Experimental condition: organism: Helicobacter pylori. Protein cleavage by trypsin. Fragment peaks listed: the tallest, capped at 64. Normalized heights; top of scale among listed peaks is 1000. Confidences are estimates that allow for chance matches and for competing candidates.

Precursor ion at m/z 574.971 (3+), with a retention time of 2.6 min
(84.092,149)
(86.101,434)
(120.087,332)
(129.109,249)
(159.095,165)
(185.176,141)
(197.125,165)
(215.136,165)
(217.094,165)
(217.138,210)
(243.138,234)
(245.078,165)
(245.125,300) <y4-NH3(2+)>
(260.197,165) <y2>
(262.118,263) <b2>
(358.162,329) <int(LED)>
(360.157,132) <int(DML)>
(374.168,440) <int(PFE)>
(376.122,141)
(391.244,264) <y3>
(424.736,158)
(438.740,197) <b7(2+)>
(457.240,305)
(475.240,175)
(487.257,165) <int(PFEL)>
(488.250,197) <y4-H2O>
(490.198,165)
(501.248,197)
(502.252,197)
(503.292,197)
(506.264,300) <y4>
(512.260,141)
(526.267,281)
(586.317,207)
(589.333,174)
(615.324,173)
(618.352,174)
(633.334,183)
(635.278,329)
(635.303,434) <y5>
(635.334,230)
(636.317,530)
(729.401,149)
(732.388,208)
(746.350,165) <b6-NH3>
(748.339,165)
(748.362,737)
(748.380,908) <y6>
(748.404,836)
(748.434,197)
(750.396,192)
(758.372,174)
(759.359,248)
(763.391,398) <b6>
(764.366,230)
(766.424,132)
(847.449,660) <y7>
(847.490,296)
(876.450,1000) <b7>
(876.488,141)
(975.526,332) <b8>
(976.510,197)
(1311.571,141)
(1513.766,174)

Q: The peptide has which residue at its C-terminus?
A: K (lysine).

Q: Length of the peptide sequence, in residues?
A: Residues: 14.

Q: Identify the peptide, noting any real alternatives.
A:
1) FNKPFELVLEDMLK: 0.99

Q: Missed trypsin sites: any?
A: None were missed.

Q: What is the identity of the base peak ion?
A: m/z 876.450 is b7: the first 7 residues (FNKPFEL), charge 1+.

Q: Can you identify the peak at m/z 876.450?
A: The peak at m/z 876.450 is b7: the first 7 residues (FNKPFEL), charge 1+.

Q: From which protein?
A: Aminodeoxyfutalosine synthase (mqnE_1, A0AAD1G3H0, Helicobacter pylori), residues 160 to 173; number of other genes with the same peptide: 3.